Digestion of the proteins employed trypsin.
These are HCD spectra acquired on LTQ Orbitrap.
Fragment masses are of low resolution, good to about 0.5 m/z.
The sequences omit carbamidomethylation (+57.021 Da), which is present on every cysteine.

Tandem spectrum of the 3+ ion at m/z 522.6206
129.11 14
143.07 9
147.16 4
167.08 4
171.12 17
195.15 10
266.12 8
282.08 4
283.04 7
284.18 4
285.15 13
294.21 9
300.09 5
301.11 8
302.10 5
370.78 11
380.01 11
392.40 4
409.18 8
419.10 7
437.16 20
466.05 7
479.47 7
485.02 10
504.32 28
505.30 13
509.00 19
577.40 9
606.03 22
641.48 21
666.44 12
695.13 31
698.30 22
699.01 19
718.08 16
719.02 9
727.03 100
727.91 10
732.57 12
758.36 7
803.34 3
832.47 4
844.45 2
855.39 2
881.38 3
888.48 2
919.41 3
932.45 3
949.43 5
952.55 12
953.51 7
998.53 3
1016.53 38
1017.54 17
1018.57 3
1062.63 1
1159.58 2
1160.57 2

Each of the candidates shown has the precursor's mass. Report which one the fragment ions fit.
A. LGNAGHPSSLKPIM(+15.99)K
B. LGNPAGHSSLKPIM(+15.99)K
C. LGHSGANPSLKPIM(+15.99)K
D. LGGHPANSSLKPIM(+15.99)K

Candidate A.

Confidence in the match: confident, 98%
Peaks accounted for:
y1-H2O+	129.11
a2+ or b3++	143.07
y1+	147.16
b2+	171.12
b3+	285.15
y2+	294.21
y13+++	466.05
y14+++	485.02
y4+	504.32
y4+ M+1	505.30
y9++	509.00
y10++	577.40
y11++	606.03
y12++	641.48
y13++	698.30
y14-H2O++	718.08
y14++	727.03
b9-H2O+	803.34
y7+	832.47
y8+	919.41
y9-H2O+	998.53
y9+	1016.53
y9+ M+1	1017.54
b11+	1062.63
b12+	1159.58